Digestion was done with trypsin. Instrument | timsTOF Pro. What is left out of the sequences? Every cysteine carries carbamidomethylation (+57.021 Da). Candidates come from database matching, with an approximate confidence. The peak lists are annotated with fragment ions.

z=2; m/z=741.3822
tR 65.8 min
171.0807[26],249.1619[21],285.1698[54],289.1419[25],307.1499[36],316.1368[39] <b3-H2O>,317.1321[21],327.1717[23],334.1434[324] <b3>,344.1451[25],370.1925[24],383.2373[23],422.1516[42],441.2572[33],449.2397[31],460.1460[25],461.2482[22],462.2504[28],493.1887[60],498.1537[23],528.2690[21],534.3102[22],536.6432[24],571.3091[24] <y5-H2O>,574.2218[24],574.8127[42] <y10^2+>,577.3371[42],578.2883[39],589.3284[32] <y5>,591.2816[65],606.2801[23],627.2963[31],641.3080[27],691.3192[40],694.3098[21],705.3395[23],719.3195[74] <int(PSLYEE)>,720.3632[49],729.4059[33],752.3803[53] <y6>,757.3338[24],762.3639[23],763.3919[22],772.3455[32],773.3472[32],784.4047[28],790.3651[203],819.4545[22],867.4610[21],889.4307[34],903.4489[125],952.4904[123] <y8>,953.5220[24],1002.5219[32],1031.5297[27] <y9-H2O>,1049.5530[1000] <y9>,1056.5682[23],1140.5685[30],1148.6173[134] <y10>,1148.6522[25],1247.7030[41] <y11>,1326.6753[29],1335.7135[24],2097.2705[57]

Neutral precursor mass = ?
That works out to 1480.750 Da: (m/z − 1.00728) × 2.

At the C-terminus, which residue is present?
Lysine, i.e. K.

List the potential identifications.
M[Oxidation]SVVPSLYEEAIK
Confidence: 99%

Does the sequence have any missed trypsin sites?
Missed cleavages: none.

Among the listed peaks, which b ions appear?
b3.